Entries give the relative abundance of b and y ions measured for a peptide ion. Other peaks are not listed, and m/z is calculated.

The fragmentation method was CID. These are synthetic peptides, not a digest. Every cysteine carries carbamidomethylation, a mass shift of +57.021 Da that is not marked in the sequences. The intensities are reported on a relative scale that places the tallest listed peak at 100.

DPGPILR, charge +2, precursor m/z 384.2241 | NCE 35
175.12=6 <y_1>; 213.09=46 <b_2>
249.67=9 <y_4^2>; 270.11=38 <b_3>
278.18=100 <y_5^2>; 288.20=15 <y_2>
326.71=71 <y_6^2>; 367.16=33 <b_4>
401.29=19 <y_3>; 480.25=5 <b_5>
498.34=70 <y_4>; 555.36=97 <y_5>
593.33=5 <b_6>

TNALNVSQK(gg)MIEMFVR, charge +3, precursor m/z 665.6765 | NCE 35
211.13=2 <y_3^2>; 216.10=12 <b_2>
274.19=8 <y_2>; 276.65=4 <y_4^2>
287.14=17 <b_3>; 341.17=3 <y_5^2>
397.72=8 <y_6^2>; 400.22=13 <b_4>
421.26=22 <y_3>; 463.24=7 <y_7^2>
514.26=11 <b_5>; 535.78=19 <b_9^2>
552.30=61 <y_4>; 584.30=30 <y_8^2>
601.30=30 <b_10^2>; 613.33=39 <b_6>
648.33=85 <y_9^2>; 657.85=8 <b_11^2>
681.34=77 <y_5>; 691.85=63 <y_10^2>
700.36=8 <b_7>; 722.37=12 <b_12^2>
741.38=39 <y_11^2>; 787.89=9 <b_13^2>
794.42=44 <y_6>; 798.41=68 <y_12^2>
828.42=15 <b_8>; 854.95=78 <y_13^2>
861.42=38 <b_14^2>; 890.47=100 <y_14^2>
910.96=11 <b_15^2>; 925.46=32 <y_7>
947.49=15 <y_15^2>; 1070.56=8 <b_9>
1167.60=4 <y_8>; 1201.60=6 <b_10>
1314.68=1 <b_11>; 1382.69=1 <y_10>

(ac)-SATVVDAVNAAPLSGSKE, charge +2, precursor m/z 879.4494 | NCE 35
276.16=3 <y_2>; 302.13=2 <b_3>
401.20=6 <b_4>; 420.21=3 <y_4>
430.23=3 <y_9^2>; 487.25=2 <y_10^2>
500.27=6 <b_5>; 507.24=36 <y_5>
536.79=4 <y_11^2>; 572.30=2 <y_12^2>
615.30=7 <b_6>; 620.33=3 <y_6>
629.82=1 <y_13^2>; 679.35=1 <y_14^2>
686.34=30 <b_7>; 717.38=94 <y_7>
728.89=3 <y_15^2>; 779.41=4 <y_16^2>
785.40=33 <b_8>; 788.41=34 <y_8>
805.92=19 <b_17^2>; 814.93=22 <y_17^2>
859.45=11 <y_9>; 899.45=4 <b_9>
970.48=48 <b_10>; 973.49=24 <y_10>
1041.52=100 <b_11>; 1072.56=6 <y_11>
1138.57=2 <b_12>; 1143.60=2 <y_12>
1251.66=14 <b_13>; 1258.63=5 <y_13>
1338.69=4 <b_14>; 1357.70=4 <y_14>
1395.71=3 <b_15>; 1456.76=1 <y_15>
1482.74=5 <b_16>

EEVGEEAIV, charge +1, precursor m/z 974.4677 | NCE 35
358.16=2 <b_3>; 415.18=2 <b_4>
544.22=2 <b_5>; 617.31=3 <y_6>
673.27=5 <b_6>; 716.38=7 <y_7>
744.30=25 <b_7>; 845.43=4 <y_8>
857.39=100 <b_8>

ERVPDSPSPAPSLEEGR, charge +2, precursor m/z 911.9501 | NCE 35
286.15=3 <b_2>; 361.18=4 <y_3>
385.22=3 <b_3>; 597.30=68 <b_5>
684.33=3 <b_6>; 719.84=1 <y_14^2>
769.38=2 <y_15^2>; 787.39=7 <y_7>
847.43=33 <y_16^2>; 858.43=2 <y_8>
868.42=4 <b_8>; 955.48=8 <y_9>
1036.51=5 <b_10>; 1042.52=8 <y_10>
1139.57=13 <y_11>; 1226.60=100 <y_12>
1333.67=2 <b_13>; 1438.68=9 <y_14>
1462.72=8 <b_14>; 1537.75=3 <y_15>
1591.76=8 <b_15>; 1648.78=2 <b_16>